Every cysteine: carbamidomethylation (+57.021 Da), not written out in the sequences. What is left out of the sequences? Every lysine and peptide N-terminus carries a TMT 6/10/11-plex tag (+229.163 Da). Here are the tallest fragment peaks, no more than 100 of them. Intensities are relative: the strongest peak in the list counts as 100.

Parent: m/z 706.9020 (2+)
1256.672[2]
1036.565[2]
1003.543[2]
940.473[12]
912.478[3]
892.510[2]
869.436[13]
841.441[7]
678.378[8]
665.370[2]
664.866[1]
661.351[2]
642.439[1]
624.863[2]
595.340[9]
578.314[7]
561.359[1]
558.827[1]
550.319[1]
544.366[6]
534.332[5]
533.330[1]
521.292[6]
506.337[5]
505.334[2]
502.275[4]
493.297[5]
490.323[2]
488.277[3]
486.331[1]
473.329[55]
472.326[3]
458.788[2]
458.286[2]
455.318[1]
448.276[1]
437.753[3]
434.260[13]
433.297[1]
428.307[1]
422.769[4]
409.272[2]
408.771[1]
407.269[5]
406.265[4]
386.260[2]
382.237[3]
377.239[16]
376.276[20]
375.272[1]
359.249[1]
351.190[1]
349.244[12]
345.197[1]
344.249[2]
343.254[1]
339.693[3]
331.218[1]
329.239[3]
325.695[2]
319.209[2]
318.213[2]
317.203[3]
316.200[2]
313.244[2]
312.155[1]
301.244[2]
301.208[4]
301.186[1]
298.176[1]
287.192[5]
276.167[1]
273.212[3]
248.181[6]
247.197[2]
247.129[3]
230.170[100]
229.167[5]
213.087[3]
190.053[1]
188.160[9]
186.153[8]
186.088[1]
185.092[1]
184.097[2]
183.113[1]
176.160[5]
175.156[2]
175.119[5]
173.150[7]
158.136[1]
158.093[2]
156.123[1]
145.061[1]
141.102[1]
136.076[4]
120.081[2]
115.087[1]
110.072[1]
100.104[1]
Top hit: FGSGQYAPK (0.99)
PTMs: only the fixed ones | Chemical formula: C60[13C]8H103N13[15N]2O17 | Bond coverage: 7 of 8 | Source protein: J domain-containing protein (EMIHUDRAFT_237054, R1CTZ7) | Species: Emiliania huxleyi | Measured neutral mass: 1411.789 Da | Order taken from the database: Q5-Y6
Labelled peaks: imm(F) at 120.081, imm(Y) at 136.076, intact tag at 230.170, a1+ at 349.244, y1-NH3+ at 359.249, y1+ at 376.276, b1+ at 377.239, a2+ at 406.265, b2+ at 434.260, y2-H2O+ at 455.318, y2+ at 473.329, a3+ at 493.297, b3+ at 521.292, y3+ at 544.366, a4+ at 550.319, b4+ at 578.314, a6+ at 841.441, b6+ at 869.436, y6+ at 892.510, a7+ at 912.478, b7+ at 940.473, y8+ at 1036.565

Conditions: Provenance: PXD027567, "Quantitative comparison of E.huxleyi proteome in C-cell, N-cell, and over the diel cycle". Sample source (organism): Emiliania huxleyi. Proteins were subjected to digestion with trypsin. Mass spectrometer Q Exactive HF, fragmentation HCD.